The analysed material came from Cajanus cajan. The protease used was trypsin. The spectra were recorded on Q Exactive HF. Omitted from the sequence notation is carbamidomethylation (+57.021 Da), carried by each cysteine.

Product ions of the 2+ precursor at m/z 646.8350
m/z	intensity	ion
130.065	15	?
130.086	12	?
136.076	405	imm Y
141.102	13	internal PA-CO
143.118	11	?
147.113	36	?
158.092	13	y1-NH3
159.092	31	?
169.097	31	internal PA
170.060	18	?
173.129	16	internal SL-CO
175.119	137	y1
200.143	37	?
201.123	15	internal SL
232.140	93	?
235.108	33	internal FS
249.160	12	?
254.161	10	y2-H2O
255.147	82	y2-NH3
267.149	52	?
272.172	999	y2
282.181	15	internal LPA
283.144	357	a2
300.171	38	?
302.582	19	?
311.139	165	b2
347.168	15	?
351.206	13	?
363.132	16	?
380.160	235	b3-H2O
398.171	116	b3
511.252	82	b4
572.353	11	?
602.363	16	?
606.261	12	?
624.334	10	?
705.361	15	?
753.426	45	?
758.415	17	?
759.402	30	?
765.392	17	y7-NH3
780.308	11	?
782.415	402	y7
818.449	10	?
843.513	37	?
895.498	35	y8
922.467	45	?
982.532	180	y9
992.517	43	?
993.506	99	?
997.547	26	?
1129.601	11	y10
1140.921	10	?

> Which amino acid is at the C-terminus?
Arginine, symbol R.

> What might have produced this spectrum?
YFSLPALNDPR
Conf.: 99%

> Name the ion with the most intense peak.
mz=272.172; ion=y2; description=the last 2 residues (PR), charge 1+

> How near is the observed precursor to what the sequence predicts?
That is an error of -0.5 ppm, since the calculated m/z is 646.8353.